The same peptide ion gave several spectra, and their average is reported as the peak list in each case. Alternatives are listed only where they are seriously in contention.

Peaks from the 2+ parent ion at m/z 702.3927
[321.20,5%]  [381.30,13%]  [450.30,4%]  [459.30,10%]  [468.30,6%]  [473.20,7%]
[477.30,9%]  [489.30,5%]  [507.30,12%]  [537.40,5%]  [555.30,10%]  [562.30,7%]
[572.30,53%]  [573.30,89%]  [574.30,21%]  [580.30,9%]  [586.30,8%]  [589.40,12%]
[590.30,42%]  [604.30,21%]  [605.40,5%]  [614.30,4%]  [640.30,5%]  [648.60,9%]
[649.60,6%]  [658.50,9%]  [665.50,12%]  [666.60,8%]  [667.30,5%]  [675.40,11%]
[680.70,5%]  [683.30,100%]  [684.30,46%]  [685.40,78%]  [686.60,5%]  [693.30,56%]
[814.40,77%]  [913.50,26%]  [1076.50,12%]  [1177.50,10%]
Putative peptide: LLTYVIPPGESSK [0.99]
PTMs: none
Molecular formula: C65H106N14O20
Calculated monoisotopic mass: 1402.7708 Da
Matched intensity: 56%
Source protein: Pentafunctional AROM polypeptide (aro1, Q9P7R0)
Residues: 74-86
Residues the ladder does not order: I6-P7, S11-K13
Marked peaks: {"321.20": "y3", "450.30": "y4", "473.20": "b4-H2O", "489.30": "y5-H2O", "507.30": "y5", "562.30": "a5", "572.30": "b5-H2O", "580.30": "y11-H2O++", "586.30": "y6-H2O", "589.40": "y11++", "590.30": "b5", "604.30": "y6", "605.40": "y6 iso1", "675.40": "a6", "685.40": "b6-H2O", "686.60": "b6-H2O iso1", "693.30": "parent-H2O++", "814.40": "y8", "913.50": "y9", "1076.50": "y10", "1177.50": "y11"}

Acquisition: Species: Schizosaccharomyces pombe. The experiment used CID for fragmentation. Fragment m/z values are accurate only to about 0.5.